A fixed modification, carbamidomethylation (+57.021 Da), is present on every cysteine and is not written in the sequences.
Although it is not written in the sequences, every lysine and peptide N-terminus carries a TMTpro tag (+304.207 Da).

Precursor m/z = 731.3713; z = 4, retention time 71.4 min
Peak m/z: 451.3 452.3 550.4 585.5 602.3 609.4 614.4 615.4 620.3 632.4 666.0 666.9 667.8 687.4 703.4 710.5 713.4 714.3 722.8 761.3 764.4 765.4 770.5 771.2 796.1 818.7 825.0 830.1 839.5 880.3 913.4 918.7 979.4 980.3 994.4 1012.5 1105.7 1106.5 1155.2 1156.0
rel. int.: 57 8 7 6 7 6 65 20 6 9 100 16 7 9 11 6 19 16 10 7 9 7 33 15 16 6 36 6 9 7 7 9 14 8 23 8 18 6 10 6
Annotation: {"y1": 451.3, "y1+i": 452.3, "b8^2": 609.4, "y2": 614.4, "y2+i": 615.4, "b9^2": 666.0, "y3": 713.4, "b4-18": 761.3, "b11^2": 796.1, "b12^2": 839.5, "b14^2": 918.7, "y6-18": 1012.5, "b18^2": 1105.7, "b19^2": 1155.2}
Shortlist:
1) IDFVAHDDIPYSSAGSDDVYK	0.90
PTMs: only the fixed ones
Molecular formula: C119[13C]14H198N26[15N]4O43
Bond coverage: 8 of 20
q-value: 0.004
Observed mass: 2921.456 Da

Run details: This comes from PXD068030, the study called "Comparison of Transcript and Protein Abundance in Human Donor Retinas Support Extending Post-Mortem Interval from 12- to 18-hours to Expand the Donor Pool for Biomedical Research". The biological source of the sample is Homo sapiens. Recorded for this sample: material: retina (macular punch inferior to fovea); mixed in multiplex: post-mortem interval 12 h and 18 h, 7 donors; fraction: high pH fraction 22% acetonitrile. The protease here was trypsin. Note that the data were acquired on Orbitrap Eclipse with CID fragmentation. Low-resolution MS/MS; allow 0.5 m/z on fragment masses.